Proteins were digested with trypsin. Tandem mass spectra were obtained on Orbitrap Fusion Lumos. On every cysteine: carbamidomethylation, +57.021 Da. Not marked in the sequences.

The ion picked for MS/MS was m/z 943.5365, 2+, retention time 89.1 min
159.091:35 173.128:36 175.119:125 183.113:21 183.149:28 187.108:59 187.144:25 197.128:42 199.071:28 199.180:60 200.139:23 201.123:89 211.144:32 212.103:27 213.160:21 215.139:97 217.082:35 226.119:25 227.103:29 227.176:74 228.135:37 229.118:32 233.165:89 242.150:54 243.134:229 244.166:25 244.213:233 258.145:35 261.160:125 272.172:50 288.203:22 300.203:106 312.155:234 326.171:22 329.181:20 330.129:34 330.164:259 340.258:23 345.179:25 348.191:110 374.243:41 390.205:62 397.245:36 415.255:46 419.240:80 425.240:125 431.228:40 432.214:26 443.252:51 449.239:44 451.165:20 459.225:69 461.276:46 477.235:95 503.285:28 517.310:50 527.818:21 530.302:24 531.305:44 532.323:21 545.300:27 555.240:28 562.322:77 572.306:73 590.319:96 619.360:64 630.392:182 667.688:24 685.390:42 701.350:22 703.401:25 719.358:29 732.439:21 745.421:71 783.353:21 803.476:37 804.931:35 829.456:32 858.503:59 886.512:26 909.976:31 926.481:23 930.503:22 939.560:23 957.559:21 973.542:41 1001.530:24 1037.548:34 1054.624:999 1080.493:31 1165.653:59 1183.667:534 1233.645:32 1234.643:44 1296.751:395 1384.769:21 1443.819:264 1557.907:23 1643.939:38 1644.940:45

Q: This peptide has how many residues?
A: 16 residues.

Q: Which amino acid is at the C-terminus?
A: R (arginine).

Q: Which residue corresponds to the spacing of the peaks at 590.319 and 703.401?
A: Subtraction gives 113.082, which matches the residue mass of leucine or isoleucine (L/I) (113.084).

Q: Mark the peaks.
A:
175.119: y1 +R
288.203: y2 +L
517.310: y4 +TQ
630.392: y5 +I
745.421: y6 +D
858.503: y7 +I
1054.624: y9 +PV
527.818: y9(2+)
1183.667: y10 +E
1296.751: y11 +I
1443.819: y12 +F
1643.939: y14 +SL
243.134: b2 +IE
330.164: b3 +S
443.252: b4 +L
590.319: b5 +F
703.401: b6 +I
939.560: y8-18
1165.653: y10-18
312.155: b3-18
425.240: b4-18
572.306: b5-18
685.390: b6-18
215.139: a2
415.255: a4
562.322: a5
173.128: internal SL-28
183.113: internal SL-18
197.128: internal PV
199.071: internal ES-18
201.123: internal SL
213.160: internal VI
217.082: internal ES
227.103: internal EP
229.118: internal ID
233.165: internal LF-28
242.150: internal QL
261.160: internal LF
326.171: internal EPV
348.191: internal SLF
374.243: internal LFI
390.205: internal FIE
461.276: internal SLFI
477.235: internal ESLF
503.285: internal LFIE
1644.940: y14 isotope

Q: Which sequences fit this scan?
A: IESLFIEPVIDITQLR
Posterior probability: 0.99

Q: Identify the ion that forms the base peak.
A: What appears at m/z 1054.624 is y9, namely the last 9 residues (PVIDITQLR), charge 1+.

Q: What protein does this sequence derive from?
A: Rab GTPase activating protein, putative (EHI_187060, C4LVS3), residues 5 to 20.

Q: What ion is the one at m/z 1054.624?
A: Assignment for m/z 1054.624: y9, i.e. the last 9 residues (PVIDITQLR), charge 1+.